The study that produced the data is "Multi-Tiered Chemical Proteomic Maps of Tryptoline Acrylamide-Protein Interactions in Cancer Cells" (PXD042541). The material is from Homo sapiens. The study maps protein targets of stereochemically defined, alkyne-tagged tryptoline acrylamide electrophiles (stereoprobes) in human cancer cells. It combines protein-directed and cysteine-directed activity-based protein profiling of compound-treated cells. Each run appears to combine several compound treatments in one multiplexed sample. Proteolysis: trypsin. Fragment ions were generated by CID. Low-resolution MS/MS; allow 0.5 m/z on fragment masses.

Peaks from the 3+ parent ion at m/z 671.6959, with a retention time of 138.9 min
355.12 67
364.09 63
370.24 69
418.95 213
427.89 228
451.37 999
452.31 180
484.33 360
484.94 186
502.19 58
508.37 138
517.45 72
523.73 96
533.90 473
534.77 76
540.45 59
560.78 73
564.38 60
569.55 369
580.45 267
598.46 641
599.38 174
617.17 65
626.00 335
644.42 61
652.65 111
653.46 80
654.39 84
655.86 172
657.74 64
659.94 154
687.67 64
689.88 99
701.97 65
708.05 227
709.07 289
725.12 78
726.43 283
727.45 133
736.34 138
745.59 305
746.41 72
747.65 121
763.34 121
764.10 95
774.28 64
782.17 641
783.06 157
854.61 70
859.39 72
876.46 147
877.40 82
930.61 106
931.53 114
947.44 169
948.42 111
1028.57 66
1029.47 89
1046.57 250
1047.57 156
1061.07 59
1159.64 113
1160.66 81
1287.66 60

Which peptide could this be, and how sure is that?
EFNEDGALAVLQQFK(+304.21)
How sure: near certain

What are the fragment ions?
451.37 (y1), 598.46 (y2), 782.17 (b14 2+), 533.90 (y6 2+), 569.55 (y7 2+), 484.33 (y5 2+), 626.00 (y8 2+), 726.43 (y3), 580.45 (b11 2+ or y2-H2O), 1046.57 (b10), 427.89 (y4 2+), 452.31 (y1 13C), 599.38 (y2 13C), 947.44 (b9), 1047.57 (b10 13C), 876.46 (b8), 727.45 (y3 13C), 763.34 (b7), 747.65 (y11 2+), 1159.64 (b11), 948.42 (b9 13C), 689.88 (y10 2+), 523.73 (b10 2+), 1029.47 (b10-NH3), 877.40 (b8 13C), 1160.66 (b11 13C), 859.39 (b8-NH3), 854.61 (y4), 1028.57 (b10-H2O), 644.42 (b12 2+), 1287.66 (b12), 502.19 (b4-H2O)